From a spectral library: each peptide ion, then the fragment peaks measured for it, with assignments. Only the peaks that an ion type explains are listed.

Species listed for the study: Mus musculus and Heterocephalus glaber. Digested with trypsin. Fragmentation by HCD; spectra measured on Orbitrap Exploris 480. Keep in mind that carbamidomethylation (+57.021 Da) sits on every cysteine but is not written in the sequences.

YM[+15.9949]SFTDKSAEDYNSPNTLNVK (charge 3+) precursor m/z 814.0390
129.103[0.185] y1-H2O
136.076[0.926] Imm-Y
147.113[0.179] y1
246.185[0.104] y2
247.108[0.116] b2-CH4SO
311.105[0.446] b2
313.149[0.157] internal-PNT
343.196[0.084] y3-NH3
360.225[0.327] y3
393.230[0.335] y7++
398.138[0.144] b3
436.743[0.081] y8++
473.311[0.215] y4
574.359[0.154] y5
646.265[0.165] b5
688.404[0.195] y6
785.455[1.000] y7
872.488[0.595] y8
986.518[0.408] y9
1149.587[0.122] y10
1264.609[0.116] y11
1291.507[0.125] b11
Assignment confidence: firm, 99%

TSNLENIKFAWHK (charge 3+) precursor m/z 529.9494
110.071[0.651] Imm-H
120.081[0.117] Imm-F
129.103[0.502] y1-H2O
130.087[0.142] y1-NH3
147.113[0.182] y1
159.092[0.104] Imm-W
161.092[1.000] a2
189.088[0.471] b2
200.140[0.487] internal-NL-CO
202.083[0.402] internal-SN
215.140[0.121] internal-LE-CO
228.134[0.307] internal-NL
243.136[0.092] internal-LE
244.094[0.098] internal-EN
266.162[0.229] y2-H2O
284.172[0.411] y2
315.169[0.096] internal-SNL
324.146[0.094] internal-WH
357.178[0.278] internal-NLE
395.182[0.071] internal-AWH
470.252[0.287] y3
522.294[0.272] y8++
533.285[0.090] internal-KFAW
541.295[0.259] y4
577.810[0.175] y9-H2O++
586.813[0.238] y9++
643.356[0.427] y10++
688.357[0.678] y5
691.869[0.177] y11-NH3++
700.377[0.465] y11++
734.883[0.112] y12-H2O++
735.382[0.139] y12-NH3++
743.897[0.347] y12++
816.452[0.725] y6
929.537[0.252] y7
1043.587[0.365] y8
1155.603[0.099] y9-NH3
1172.633[0.221] y9
Assignment confidence: firm, 99%

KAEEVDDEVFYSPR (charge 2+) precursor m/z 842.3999
175.120[0.319] y1
200.142[0.235] b2
669.338[0.307] y5
778.339[0.445] y13++
1012.470[1.000] y8
1127.507[0.818] y9
1226.573[0.262] y10
1355.609[0.294] y11
1555.673[0.317] y13
Assignment confidence: firm, 99%